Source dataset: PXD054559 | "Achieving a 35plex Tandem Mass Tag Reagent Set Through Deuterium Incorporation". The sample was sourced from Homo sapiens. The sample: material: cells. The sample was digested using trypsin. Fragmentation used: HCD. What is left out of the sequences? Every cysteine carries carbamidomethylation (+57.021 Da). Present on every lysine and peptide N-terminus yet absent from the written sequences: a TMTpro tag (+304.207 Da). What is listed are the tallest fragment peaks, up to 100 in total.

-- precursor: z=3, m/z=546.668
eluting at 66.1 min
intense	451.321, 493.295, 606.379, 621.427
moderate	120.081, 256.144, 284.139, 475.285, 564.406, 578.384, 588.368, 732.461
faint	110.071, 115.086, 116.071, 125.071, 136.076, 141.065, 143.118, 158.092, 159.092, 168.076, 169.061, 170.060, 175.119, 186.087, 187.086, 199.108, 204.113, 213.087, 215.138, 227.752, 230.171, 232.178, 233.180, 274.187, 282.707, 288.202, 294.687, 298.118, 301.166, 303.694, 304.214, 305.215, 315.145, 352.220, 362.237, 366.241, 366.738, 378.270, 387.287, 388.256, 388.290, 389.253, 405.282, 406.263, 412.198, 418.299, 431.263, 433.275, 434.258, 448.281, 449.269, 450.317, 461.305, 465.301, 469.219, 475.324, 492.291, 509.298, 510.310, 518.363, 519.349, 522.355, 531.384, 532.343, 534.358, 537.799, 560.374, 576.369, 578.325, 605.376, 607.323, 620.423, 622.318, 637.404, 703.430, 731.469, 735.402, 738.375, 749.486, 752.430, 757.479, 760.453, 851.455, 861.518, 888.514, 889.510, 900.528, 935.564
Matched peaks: 451.32 y1; 564.41 y2; 282.71 y2(2+); 621.43 y3; 749.49 y4; 935.56 y5; 406.26 b1; 493.30 b2; 606.38 b3; 703.43 b4; 889.51 b5; 732.46 y4-17; 475.29 b2-18; 588.37 b3-18; 378.27 a1; 465.30 a2; 578.38 a3; 861.52 a5; 158.09 int(QG-28); 186.09 int(QG); 256.14 int(PW-28); 284.14 int(PW); 315.15 int(WQ); 412.20 int(PWQ); 469.22 int(PWQG); 159.09 imm W; 305.22 cleaved tag
Top candidate: TSLPWQGLK (high, 99%)
PTMs: only the fixed ones
Chemical formula: C64[13C]14H126N14[15N]4O19
Share of listed intensity explained: 70%
Cleavages seen: 8 of 8
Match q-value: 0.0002
Source protein: Casein kinase I isoform alpha (CSNK1A1, P48729)
Residues: 217-225
Measured neutral mass: 1636.982 Da
Order not fixed by the main ion series: none